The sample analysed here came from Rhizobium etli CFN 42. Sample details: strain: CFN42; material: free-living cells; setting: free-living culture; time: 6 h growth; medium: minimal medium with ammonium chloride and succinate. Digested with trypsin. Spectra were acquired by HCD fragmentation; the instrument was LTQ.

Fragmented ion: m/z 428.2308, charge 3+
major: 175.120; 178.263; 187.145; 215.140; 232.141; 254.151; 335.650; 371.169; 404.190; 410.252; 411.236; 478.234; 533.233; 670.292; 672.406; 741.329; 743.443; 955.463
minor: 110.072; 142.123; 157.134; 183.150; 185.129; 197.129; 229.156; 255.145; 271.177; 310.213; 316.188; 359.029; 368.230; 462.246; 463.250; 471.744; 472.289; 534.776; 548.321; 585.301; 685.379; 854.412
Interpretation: ITLTLAHEGN[Deamidated]GR (very high, 98%)
Source protein: tRNA threonylcarbamoyladenosine biosynthesis protein TsaE (RHE_CH00029, Q2KE74); Taxon: Rhizobium etli; Residues whose order the peaks leave open: G9-N10
Fragment ions:
110.072,imm H
157.134,int. LA-CO
175.120,y1
185.129,int. LA
187.145,a2
197.129,b2-H2O
215.140,b2
232.141,y2
310.213,b3-H2O
316.188,int. TLT
335.650,y6++
371.169,y7++
404.190,y4
478.234,y9++
533.233,y5
534.776,y10++
585.301,y11++
670.292,y6
741.329,y7
854.412,y8
955.463,y9